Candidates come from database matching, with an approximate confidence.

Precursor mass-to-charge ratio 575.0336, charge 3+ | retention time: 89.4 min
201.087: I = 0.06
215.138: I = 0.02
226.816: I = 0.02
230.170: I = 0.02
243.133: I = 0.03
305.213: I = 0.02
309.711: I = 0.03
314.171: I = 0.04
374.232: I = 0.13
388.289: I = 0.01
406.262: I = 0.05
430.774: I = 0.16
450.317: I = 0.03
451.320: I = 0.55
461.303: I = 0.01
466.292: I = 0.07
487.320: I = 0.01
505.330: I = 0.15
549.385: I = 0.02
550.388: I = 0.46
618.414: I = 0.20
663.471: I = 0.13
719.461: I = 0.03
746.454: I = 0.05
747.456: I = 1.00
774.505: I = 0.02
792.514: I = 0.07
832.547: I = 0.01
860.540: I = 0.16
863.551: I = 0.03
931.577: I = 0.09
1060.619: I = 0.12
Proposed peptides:
- (tmtpro)-TVLEIAELVK(tmtpro) - 99%
Mods: a TMTpro tag on the N-terminus and a TMTpro tag on K10
Elemental formula: C67[13C]14H141N13[15N]4O22
Calculated monoisotopic mass: 1722.0788 Da
Explained intensity: 85%
Order not shown by the fragments: none
Matched peaks:
451.320  y1 +K(tmtpro)
550.388  y2 +V
663.471  y3 +L
792.514  y4 +E
863.551  y5 +A
406.262  b1 +(tmtpro)-T
505.330  b2 +V
618.414  b3 +L
747.456  b4 +E
860.540  b5 +I
931.577  b6 +A
1060.619  b7 +E
774.505  y4-H2O
487.320  b2-H2O
719.461  a4
832.547  a5
201.087  internal-AE
215.138  internal-LE-CO
243.133  internal-LE
314.171  internal-EIA
305.213  whole tag

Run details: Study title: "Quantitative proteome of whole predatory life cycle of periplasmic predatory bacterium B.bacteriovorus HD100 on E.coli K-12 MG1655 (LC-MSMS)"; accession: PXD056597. Sample organism: Bdellovibrio bacteriovorus HD100. Sample conditions: strain: HD100 and K-12 MG1655; material: cell pellet; genotype: wild type; medium: Ca/HEPES buffer. Proteins were digested with trypsin. Spectrometer: Orbitrap Fusion Lumos.